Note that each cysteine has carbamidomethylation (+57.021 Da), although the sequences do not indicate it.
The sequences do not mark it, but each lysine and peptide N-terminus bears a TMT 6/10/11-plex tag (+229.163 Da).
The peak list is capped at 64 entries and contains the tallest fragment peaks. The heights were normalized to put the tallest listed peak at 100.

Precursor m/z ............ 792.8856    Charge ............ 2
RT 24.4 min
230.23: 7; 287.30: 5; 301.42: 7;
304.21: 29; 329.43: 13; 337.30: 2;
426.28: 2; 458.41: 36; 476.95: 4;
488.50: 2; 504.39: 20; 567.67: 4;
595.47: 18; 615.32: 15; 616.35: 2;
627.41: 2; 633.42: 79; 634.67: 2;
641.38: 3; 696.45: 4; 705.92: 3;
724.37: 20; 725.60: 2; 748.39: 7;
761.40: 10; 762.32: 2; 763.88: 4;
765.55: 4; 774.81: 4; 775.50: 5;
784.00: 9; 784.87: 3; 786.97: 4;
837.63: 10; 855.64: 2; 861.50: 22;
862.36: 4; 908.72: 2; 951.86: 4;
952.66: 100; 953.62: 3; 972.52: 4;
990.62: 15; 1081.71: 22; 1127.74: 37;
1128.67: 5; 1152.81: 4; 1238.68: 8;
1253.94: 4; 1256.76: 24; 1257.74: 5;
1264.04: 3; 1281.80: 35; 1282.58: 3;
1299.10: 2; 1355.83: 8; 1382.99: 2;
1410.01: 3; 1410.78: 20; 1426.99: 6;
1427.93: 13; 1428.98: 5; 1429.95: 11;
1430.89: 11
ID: VQ[+0.9840]HELDEAEER
Match confidence: high, 99%
Modified residues: deamidation on Q2
Chemical formula: C63[13C]4H106N17[15N]O26
Calculated mass: 1583.7630 Da
Error: -4.0 ppm
Matched intensity: 78%
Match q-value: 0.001
Measured neutral mass: 1583.757 Da
Order not shown by the fragments: none
Assignments: 287.30 y2-NH3+ | 301.42 a1+ | 304.21 y2+ | 329.43 b1+ | 458.41 b2+ | 476.95 b6++ | 504.39 y4+ | 595.47 b3+ | 633.42 y5+ | 696.45 a4+ | 724.37 b4+ | 748.39 y6+ | 784.00 prec-H2O++ | 837.63 b5+ | 861.50 y7+ | 862.36 y7+ 13C | 952.66 b6+ | 953.62 b6+ 13C | 972.52 y8-H2O+ | 990.62 y8+ | 1081.71 b7+ | 1127.74 y9+ | 1128.67 y9+ 13C | 1152.81 b8+ | 1238.68 y10-H2O+ | 1256.76 y10+ | 1257.74 y10+ 13C | 1281.80 b9+ | 1410.78 b10+

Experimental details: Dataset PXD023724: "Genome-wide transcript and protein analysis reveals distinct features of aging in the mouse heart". The analysed material came from Mus musculus. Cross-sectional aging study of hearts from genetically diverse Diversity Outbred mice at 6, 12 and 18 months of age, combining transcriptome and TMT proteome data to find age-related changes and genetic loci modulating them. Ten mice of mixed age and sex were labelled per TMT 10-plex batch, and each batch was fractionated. Conditions of this sample: strain: Diversity Outbred; material: heart; mixed in run: 10 mice of ages 6, 12 and 18 months, both sexes. Enzymatic digestion was performed using trypsin. Tandem mass spectra were obtained on Orbitrap Fusion by means of CID fragmentation. Fragment tolerance: 0.5 m/z.